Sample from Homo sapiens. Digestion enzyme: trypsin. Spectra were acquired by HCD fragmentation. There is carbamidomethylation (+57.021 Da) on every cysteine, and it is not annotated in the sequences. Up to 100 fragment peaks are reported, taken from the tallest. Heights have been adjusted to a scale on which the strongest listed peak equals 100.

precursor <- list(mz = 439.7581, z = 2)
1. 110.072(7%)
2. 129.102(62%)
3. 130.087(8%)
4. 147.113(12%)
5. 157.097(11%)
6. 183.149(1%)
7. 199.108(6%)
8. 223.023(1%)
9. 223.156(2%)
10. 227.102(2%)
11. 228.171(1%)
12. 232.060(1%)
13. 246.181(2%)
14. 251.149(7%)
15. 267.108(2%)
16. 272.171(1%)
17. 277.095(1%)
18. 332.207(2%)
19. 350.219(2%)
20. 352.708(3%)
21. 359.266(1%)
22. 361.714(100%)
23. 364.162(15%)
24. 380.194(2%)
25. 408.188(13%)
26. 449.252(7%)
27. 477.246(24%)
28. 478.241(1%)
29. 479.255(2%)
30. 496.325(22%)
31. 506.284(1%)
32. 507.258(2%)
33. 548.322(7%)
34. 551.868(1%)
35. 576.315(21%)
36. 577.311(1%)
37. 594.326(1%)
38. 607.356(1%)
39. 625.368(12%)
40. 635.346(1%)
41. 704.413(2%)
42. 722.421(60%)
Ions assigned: y1 (147.113) | y2 (246.181) | y3 (359.266) | y4 (496.325) | y5 (625.368) | y6 (722.421) | y6 2+ (361.714) | b2 (157.097) | y1-NH3 (130.087) | y2-H2O (228.171) | y5-H2O (607.356) | y6-H2O (704.413) | y6-H2O 2+ (352.708) | a2 (129.102) | int(PE-CO) (199.108) | int(HL-CO) (223.156) | int(PE) (227.102) | int(HL) (251.149) | int(EH) (267.108) | int(HLV) (350.219) | int(PEH) (364.162) | int(EHL) (380.194) | int(PEHL) (477.246) | int(PEHLV) (576.315) | imm H (110.072)
Proposed peptides:
  GVPEHLVK [99%]
Modified residues: none | Molecular formula: C40H67N11O11 | Theoretical neutral mass: 877.5022 Da | Mass error: -0.6 ppm | Organism: Homo sapiens | Order not shown by the fragments: G1-V2